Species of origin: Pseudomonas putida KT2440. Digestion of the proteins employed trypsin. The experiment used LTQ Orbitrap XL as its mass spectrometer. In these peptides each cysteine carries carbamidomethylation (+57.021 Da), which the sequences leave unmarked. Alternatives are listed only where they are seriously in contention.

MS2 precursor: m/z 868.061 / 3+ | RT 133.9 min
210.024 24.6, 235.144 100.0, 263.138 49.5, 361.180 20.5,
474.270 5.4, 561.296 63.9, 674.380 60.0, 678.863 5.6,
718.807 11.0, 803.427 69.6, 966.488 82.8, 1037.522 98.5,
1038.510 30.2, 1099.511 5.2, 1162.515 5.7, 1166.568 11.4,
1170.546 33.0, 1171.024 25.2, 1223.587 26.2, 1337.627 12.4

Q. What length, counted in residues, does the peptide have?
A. It contains 23 residues.

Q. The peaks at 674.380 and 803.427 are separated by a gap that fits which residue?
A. The difference is 129.047, which corresponds to glutamate (E), residue mass 129.043.

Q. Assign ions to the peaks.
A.
y3 +ADR 361.180
y4 +L 474.270
y5 +S 561.296
y6 +L 674.380
y7 +E 803.427
y8 +Y 966.488
y9 +A 1037.522
y10 +E 1166.568
y11 +G 1223.587
y12 +N 1337.627
b2 +YV 263.138
b13++ 718.807
a2 235.144

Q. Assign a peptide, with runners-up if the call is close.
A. YVLDKGEDCGQNGEAYELSLADR
How sure: 99%

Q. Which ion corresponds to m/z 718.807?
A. The peak at m/z 718.807 belongs to b13++, i.e. the first 13 residues (YVLDKGEDCGQNG), charge 2+.